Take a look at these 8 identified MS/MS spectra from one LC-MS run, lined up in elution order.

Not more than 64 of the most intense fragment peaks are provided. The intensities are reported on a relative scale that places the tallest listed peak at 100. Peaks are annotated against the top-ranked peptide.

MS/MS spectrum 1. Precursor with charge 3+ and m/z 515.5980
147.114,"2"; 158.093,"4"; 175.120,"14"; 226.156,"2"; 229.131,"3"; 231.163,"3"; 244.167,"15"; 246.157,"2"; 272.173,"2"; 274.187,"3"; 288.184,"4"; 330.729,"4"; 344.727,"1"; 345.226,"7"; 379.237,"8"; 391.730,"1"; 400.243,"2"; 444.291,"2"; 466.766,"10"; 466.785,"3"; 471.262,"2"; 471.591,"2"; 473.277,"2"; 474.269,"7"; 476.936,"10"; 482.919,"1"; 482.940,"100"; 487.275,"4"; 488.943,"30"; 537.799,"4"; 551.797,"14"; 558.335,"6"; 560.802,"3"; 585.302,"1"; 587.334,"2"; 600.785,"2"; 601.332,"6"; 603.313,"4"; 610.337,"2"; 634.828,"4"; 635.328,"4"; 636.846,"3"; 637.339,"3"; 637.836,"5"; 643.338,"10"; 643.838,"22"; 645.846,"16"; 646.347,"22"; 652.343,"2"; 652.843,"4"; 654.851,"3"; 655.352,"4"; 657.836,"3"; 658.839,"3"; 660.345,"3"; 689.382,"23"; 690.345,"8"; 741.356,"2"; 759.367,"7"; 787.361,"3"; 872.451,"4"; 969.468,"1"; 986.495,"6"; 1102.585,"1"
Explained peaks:
* 158.093 = y1-NH3
* 175.120 = y1
* 229.131 = y2-NH3
* 231.163 = b1²⁺
* 246.157 = y2
* 288.184 = b2²⁺
* 344.727 = b3²⁺
* 345.226 = y3
* 379.237 = b4-H3PO4²⁺
* 474.269 = y4
* 482.940 = parent-H3PO4³⁺
* 487.275 = b6-H3PO4²⁺
* 551.797 = b7-H3PO4²⁺
* 558.335 = b2-NH3
* 585.302 = y5-H2O
* 600.785 = b7²⁺
* 601.332 = b8-H3PO4²⁺
* 603.313 = y5
* 636.846 = b9-H3PO4²⁺
* 690.345 = y6
* 759.367 = y7-H3PO4
* 872.451 = y8-H3PO4
* 986.495 = y9-H3PO4
* 1102.585 = b7-H3PO4
Proposed peptide: [TMTpro]-RNLS[Phospho]SEEVAR (prob. 99%)

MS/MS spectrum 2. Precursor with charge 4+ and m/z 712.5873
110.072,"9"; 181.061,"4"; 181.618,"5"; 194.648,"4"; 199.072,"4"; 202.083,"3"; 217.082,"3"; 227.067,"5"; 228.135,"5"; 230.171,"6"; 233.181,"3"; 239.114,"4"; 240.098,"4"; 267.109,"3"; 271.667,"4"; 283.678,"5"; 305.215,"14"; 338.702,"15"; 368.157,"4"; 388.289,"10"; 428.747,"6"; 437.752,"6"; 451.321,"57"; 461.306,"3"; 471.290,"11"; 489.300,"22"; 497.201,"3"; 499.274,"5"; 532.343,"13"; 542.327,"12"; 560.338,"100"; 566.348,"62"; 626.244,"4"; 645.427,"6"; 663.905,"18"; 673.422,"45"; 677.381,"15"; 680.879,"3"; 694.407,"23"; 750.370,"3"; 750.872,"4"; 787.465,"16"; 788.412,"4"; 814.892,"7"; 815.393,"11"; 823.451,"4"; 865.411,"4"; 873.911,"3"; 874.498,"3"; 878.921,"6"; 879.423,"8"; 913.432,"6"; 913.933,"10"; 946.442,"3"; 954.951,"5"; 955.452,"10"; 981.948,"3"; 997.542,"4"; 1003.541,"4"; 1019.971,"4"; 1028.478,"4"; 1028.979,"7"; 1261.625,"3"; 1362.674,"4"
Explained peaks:
* 110.072 = Imm-H
* 199.072 = int. SE-H2O
* 202.083 = int. NS
* 217.082 = int. SE
* 228.135 = int. LN
* 239.114 = int. TH
* 267.109 = int. HE
* 283.678 = y2²⁺
* 305.215 = whole tag
* 338.702 = y3-H2O²⁺
* 368.157 = int. ETH
* 451.321 = y1
* 461.306 = a2
* 471.290 = b2-H2O
* 489.300 = b2
* 497.201 = int. EETH
* 532.343 = a3
* 542.327 = b3-H2O
* 560.338 = b3
* 566.348 = y2
* 645.427 = a4
* 673.422 = b4
* 677.381 = y3-NH3
* 694.407 = y3
* 750.370 = b11²⁺
* 750.872 = b11²⁺ iso1
* 787.465 = b5
* 814.892 = b12²⁺
* 815.393 = b12²⁺ iso1
* 823.451 = y4
* 873.911 = y12-H3PO4²⁺
* 874.498 = b6
* 878.921 = b13²⁺
* 879.423 = b13²⁺ iso1
* 913.432 = b14-H3PO4²⁺
* 913.933 = b14-H3PO4²⁺ iso1
* 981.948 = y14-H3PO4²⁺
* 1003.541 = b7
* 1028.478 = b16-H3PO4²⁺
* 1028.979 = b16-H3PO4²⁺ iso1
* 1261.625 = b9
* 1362.674 = b10
Proposed peptide: [TMTpro]-PSALNSEEETHEQS[Phospho]TEQDK[TMTpro] (prob. 95%); or [TMTpro]-PSALNSEEETHEQST[Phospho]EQDK[TMTpro] (prob. 5%)
The peaks do not settle the modification site.

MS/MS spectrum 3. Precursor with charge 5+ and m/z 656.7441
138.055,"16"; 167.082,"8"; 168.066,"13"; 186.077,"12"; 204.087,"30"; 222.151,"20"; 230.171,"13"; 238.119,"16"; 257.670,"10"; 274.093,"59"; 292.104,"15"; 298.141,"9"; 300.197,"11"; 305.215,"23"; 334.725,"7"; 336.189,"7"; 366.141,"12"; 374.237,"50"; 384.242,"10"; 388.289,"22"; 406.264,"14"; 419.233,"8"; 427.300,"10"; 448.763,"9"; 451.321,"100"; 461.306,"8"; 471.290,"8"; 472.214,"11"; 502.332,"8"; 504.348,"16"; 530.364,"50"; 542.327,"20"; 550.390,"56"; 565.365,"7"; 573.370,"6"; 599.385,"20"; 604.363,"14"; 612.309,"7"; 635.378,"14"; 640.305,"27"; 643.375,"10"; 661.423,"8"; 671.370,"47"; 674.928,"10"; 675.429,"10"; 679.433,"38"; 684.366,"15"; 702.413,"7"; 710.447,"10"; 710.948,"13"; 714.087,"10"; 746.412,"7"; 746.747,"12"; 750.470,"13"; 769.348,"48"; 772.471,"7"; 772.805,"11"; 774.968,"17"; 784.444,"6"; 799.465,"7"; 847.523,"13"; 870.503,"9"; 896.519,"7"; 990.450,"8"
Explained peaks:
* 298.141 = int. PAE
* 305.215 = whole tag
* 451.321 = y1
* 471.290 = b2-H3PO4
* 472.214 = b1
* 504.348 = int. AK[TMTpro]
* 530.364 = int. PK[TMTpro]
* 542.327 = b3-H3PO4
* 550.390 = y2
* 612.309 = a3
* 640.305 = b3
* 661.423 = y3-H2O
* 671.370 = b4-H3PO4
* 674.928 = y7-H3PO4²⁺
* 675.429 = y7-H3PO4²⁺ iso1
* 679.433 = y3
* 684.366 = b7-H3PO4²⁺
* 710.447 = y8-H3PO4²⁺
* 710.948 = y8-H3PO4²⁺ iso1
* 750.470 = y4
* 769.348 = b4
* 774.968 = y9-H3PO4²⁺
* 847.523 = y5
Proposed peptide: [TMTpro]-S[Phospho]PAEPK[TMTpro]S[Phospho]PAEAK[TMTpro]S[Phospho]PAEVK[TMTpro] (prob. 99%)

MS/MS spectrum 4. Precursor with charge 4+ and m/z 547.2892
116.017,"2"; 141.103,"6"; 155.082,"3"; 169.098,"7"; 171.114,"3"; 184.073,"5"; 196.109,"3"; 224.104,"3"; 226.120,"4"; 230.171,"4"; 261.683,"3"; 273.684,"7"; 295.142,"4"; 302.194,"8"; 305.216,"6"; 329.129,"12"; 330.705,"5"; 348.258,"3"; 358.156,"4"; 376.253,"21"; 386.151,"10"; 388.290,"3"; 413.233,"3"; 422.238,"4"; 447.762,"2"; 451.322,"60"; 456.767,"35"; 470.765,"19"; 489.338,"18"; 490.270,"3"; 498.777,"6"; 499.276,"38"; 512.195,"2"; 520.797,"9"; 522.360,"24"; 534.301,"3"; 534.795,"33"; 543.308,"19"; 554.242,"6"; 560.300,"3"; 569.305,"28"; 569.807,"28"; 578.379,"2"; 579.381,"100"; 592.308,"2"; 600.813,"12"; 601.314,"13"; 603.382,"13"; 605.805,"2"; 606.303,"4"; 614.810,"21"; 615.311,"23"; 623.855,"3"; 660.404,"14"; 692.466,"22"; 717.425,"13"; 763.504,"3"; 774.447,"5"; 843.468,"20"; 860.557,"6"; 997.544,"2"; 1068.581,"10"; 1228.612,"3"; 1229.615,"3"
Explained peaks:
* 141.103 = int. PA-CO
* 155.082 = int. PG
* 169.098 = int. PA
* 171.114 = int. LG
* 226.120 = int. PGA
* 261.683 = y2²⁺
* 305.216 = whole tag
* 329.129 = int. AC[Carbamidomethyl]P
* 348.258 = a1
* 376.253 = b1
* 386.151 = int. PGAC[Carbamidomethyl]
* 451.322 = y1
* 489.338 = b2
* 522.360 = y2
* 554.242 = int. PGAC[Carbamidomethyl]PA
* 579.381 = y3
* 603.382 = b4
* 660.404 = b5
* 692.466 = y4
* 717.425 = b6
* 763.504 = y5
* 774.447 = b7
* 843.468 = b8-H3PO4
* 860.557 = y6
* 997.544 = b10-H3PO4
* 1068.581 = b11-H3PO4
* 1228.612 = b12-H3PO4
* 1229.615 = b12-H3PO4 iso1
Proposed peptide: [TMTpro]-ALGGGGGS[Phospho]PGAC[Carbamidomethyl]PALGAK[TMTpro] (prob. 99%)

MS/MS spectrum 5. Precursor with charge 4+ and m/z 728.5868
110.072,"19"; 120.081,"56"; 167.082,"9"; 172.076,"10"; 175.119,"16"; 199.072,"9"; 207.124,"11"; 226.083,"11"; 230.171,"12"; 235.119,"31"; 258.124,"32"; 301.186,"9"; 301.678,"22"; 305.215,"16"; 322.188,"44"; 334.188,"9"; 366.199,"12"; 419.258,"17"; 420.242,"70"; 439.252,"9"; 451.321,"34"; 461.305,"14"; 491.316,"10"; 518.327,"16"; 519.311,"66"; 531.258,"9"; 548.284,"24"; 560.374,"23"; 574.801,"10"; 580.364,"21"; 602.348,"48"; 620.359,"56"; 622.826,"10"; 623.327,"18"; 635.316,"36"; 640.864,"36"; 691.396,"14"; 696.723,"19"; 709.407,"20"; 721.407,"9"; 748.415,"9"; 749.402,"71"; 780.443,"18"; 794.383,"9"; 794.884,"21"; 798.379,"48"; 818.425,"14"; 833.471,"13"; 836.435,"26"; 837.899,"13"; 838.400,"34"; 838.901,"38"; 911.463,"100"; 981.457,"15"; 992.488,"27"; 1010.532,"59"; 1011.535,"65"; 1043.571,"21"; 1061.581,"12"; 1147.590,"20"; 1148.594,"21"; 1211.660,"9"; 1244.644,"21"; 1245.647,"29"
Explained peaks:
* 110.072 = Imm-H
* 120.081 = Imm-F
* 175.119 = y1
* 207.124 = int. PH-CO
* 235.119 = int. PH
* 305.215 = whole tag
* 322.188 = y2
* 334.188 = int. PHV
* 420.242 = b1
* 491.316 = a2
* 519.311 = b2
* 531.258 = y4-NH3
* 548.284 = y4
* 602.348 = b3-H2O
* 620.359 = b3
* 622.826 = y10²⁺
* 635.316 = y5
* 721.407 = a4
* 749.402 = b4
* 794.383 = y14²⁺
* 798.379 = y6
* 818.425 = b5-H3PO4
* 837.899 = y15²⁺
* 911.463 = y7
* 992.488 = b7-H3PO4
* 1010.532 = y8
* 1011.535 = y8 iso1
* 1147.590 = y9
* 1148.594 = y9 iso1
* 1244.644 = y10
* 1245.647 = y10 iso1
Proposed peptide: [TMTpro]-N[Deamidated]VTES[Phospho]SSFSGGDNPHVLYSPEFR (prob. 90%)

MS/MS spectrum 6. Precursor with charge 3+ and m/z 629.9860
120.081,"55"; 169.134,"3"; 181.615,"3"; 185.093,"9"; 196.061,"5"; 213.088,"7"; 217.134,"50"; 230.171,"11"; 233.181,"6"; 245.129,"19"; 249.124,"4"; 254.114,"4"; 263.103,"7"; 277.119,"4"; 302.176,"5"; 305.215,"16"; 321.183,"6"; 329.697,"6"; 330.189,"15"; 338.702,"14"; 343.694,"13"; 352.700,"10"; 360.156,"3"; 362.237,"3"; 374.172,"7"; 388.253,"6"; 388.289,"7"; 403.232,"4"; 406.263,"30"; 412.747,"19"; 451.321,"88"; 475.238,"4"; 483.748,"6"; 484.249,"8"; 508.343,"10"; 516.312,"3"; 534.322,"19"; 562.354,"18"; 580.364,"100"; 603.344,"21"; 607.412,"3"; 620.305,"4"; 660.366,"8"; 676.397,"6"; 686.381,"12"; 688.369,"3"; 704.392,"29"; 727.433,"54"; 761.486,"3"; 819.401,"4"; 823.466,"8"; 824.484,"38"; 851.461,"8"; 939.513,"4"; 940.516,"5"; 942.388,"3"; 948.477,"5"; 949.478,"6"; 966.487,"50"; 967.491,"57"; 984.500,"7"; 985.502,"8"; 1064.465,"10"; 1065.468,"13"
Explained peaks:
* 120.081 = Imm-F
* 185.093 = int. DP-CO
* 213.088 = int. DP
* 217.134 = int. PF-CO
* 245.129 = int. PF
* 249.124 = int. TF
* 263.103 = int. FD
* 277.119 = int. FE
* 305.215 = whole tag
* 360.156 = int. FDP
* 374.172 = int. PFE
* 406.263 = b1
* 412.747 = y4²⁺
* 451.321 = y1
* 516.312 = b2-H2O
* 534.322 = b2
* 562.354 = y2-H2O
* 580.364 = y2
* 603.344 = b3-H3PO4
* 704.392 = b4-H3PO4
* 727.433 = y3
* 824.484 = y4
* 851.461 = b5-H3PO4
* 939.513 = y5
* 966.487 = b6-H3PO4
* 967.491 = b6-H3PO4 iso1
* 1064.465 = b6
* 1065.468 = b6 iso1
Proposed peptide: [TMTpro]-TQS[Phospho]TFDPFEK[TMTpro] (prob. 98%)

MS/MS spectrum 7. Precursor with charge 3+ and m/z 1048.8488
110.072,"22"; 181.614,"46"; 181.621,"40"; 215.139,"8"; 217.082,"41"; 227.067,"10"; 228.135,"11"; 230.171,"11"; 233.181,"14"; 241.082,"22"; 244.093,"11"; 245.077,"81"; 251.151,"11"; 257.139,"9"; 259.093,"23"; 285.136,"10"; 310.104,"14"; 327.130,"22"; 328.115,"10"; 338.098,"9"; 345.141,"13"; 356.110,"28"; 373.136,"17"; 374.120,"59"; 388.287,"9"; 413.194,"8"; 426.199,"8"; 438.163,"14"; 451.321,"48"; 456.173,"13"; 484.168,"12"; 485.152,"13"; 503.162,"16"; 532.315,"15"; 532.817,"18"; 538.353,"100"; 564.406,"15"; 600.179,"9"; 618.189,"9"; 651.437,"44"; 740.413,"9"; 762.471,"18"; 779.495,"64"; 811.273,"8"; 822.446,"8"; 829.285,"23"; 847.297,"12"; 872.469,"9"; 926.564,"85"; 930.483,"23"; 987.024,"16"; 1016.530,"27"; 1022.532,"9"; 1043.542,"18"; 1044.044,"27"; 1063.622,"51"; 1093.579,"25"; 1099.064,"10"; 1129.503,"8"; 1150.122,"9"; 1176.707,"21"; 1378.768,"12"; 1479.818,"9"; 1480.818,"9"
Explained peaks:
* 110.072 = Imm-H
* 215.139 = int. TL
* 217.082 = a2
* 227.067 = b2-H2O
* 228.135 = int. NL
* 241.082 = int. EE-H2O
* 244.093 = int. DQ
* 245.077 = b2
* 251.151 = int. LH
* 257.139 = int. HF-CO
* 259.093 = int. EE
* 285.136 = int. HF
* 327.130 = int. DQT-H2O
* 345.141 = int. DQT
* 356.110 = b3-H2O
* 373.136 = int. EDQ
* 374.120 = b3
* 413.194 = int. HFQ
* 451.321 = y1
* 485.152 = b4-H2O
* 503.162 = b4
* 532.315 = y6²⁺
* 532.817 = y6²⁺ iso1
* 538.353 = y2
* 600.179 = b5-H2O
* 618.189 = b5
* 651.437 = y3
* 740.413 = y10²⁺
* 762.471 = y4-NH3
* 779.495 = y4
* 829.285 = b7-H2O
* 847.297 = b7
* 872.469 = y12²⁺
* 926.564 = y5
* 1043.542 = y15²⁺
* 1044.044 = y15²⁺ iso1
* 1063.622 = y6
* 1176.707 = y7
* 1378.768 = y9
* 1479.818 = y10
* 1480.818 = y10 iso1
Proposed peptide: DEEEDQTLVNLDTYTSDLHFQISK[TMTpro] (prob. 99%)

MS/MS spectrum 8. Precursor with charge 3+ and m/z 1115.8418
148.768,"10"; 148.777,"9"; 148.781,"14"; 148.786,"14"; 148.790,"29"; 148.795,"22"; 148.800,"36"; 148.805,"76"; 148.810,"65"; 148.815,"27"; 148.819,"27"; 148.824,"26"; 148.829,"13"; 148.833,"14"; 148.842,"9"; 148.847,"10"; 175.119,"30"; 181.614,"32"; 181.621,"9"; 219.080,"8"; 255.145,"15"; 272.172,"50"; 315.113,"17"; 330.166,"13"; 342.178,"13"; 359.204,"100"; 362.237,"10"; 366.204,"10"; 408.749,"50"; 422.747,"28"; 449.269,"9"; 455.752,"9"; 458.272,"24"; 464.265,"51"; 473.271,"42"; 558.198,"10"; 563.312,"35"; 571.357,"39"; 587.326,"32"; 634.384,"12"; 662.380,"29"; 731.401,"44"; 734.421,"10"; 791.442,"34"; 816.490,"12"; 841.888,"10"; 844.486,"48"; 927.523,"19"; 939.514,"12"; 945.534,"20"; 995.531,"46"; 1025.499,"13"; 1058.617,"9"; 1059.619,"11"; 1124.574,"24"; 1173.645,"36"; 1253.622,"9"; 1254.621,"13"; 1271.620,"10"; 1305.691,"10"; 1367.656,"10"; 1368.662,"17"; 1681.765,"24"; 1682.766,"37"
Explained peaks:
* 175.119 = y1
* 255.145 = y2-NH3
* 272.172 = y2
* 315.113 = int. PGC[Carbamidomethyl]
* 330.166 = int. TLD
* 342.178 = y3-NH3
* 359.204 = y3
* 362.237 = b1
* 449.269 = b2
* 458.272 = y4
* 558.198 = int. PGC[Carbamidomethyl]NE
* 563.312 = b3
* 571.357 = y5
* 634.384 = a4
* 662.380 = b4
* 731.401 = b5-H3PO4
* 734.421 = y6
* 791.442 = y7
* 844.486 = b6-H3PO4
* 945.534 = b7-H3PO4
* 995.531 = y9
* 1025.499 = b7-H2O
* 1058.617 = b8-H3PO4
* 1059.619 = b8-H3PO4 iso1
* 1124.574 = y10
* 1173.645 = b9-H3PO4
* 1253.622 = y11
* 1254.621 = y11 iso1
* 1271.620 = b9
* 1367.656 = y12
* 1368.662 = y12 iso1
* 1681.765 = y15
* 1682.766 = y15 iso1
Proposed peptide: [TMTpro]-GSNVS[Phospho]LTLDMC[Carbamidomethyl]TPGC[Carbamidomethyl]NEEGFGYLVSPR via the M+1 peak (prob. 99%)

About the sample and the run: The sample was sourced from Mus musculus. Cleavage enzyme: trypsin. Fragmented using HCD.